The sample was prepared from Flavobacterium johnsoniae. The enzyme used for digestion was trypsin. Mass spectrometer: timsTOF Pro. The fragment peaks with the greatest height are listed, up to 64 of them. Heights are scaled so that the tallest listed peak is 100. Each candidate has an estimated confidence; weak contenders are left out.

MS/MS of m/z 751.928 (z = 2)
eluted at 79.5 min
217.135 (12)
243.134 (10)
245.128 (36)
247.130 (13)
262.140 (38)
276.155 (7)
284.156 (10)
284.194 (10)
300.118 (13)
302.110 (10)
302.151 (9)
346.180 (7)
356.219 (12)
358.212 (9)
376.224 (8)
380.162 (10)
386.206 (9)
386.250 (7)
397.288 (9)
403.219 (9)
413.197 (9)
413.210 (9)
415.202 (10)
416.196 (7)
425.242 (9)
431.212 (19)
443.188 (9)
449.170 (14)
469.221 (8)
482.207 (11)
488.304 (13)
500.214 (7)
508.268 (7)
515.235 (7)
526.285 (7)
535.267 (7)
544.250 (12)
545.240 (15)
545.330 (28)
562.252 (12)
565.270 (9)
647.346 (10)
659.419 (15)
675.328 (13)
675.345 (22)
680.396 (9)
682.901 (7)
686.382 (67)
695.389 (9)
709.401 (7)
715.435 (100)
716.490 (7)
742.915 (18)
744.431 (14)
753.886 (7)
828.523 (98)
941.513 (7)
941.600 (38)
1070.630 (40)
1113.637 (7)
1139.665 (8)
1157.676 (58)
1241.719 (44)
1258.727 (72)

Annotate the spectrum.
y2 (262.140), y4 (488.304), y5 (545.330), y7 (715.435), y8 (828.523), y9 (941.600), y10 (1070.630), y11 (1157.676), y12 (1258.727), y13++ (695.389), b2 (245.128), b3 (346.180), b5 (562.252), b6 (675.345), b12 (1241.719), y11-H2O (1139.665), y13-H2O++ (686.382), b4-H2O (415.202), b5-H2O (544.250), a2 (217.135), a6 (647.346), parent-H2O++ (742.915), int. EL (243.134), int. ELL (356.219), int. TSEL (431.212), int. MTSE (449.170)

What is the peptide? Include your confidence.
1) IMTSELLGLGLLDK (99%)

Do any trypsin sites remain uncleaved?
Zero missed sites.